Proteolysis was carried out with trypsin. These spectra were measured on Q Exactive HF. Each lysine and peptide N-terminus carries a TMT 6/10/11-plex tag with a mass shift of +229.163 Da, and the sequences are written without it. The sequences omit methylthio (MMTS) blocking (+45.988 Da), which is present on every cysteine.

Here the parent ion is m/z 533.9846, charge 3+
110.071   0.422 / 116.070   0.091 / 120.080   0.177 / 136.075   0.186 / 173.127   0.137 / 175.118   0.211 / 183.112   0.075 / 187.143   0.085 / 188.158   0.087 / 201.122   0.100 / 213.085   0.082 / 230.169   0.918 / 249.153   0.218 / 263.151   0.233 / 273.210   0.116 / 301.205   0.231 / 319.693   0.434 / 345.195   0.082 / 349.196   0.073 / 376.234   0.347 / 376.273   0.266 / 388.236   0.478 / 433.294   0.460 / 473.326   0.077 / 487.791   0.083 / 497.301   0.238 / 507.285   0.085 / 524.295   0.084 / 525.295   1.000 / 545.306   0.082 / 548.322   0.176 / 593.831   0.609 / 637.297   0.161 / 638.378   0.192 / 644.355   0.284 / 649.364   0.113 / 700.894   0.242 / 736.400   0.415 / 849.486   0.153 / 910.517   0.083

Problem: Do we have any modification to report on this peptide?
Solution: The answer is no.

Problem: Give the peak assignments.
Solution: 376.273 = y1, 433.294 = y2, 548.322 = y3, 649.364 = y4, 736.400 = y5, 849.486 = y6, 301.205 = b1, 388.236 = b2, 525.295 = b3, 263.151 = b3++, 638.378 = b4, 319.693 = b4++, 376.234 = b5++, 507.285 = b3-H2O, 273.210 = a1, 497.301 = a3, 173.127 = internal IS-CO, 183.112 = internal IS-H2O, 201.122 = internal IS, 110.071 = immonium H, 230.169 = tag ion

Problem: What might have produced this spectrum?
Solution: ASHILISTDGK
Confidence in the match: 99%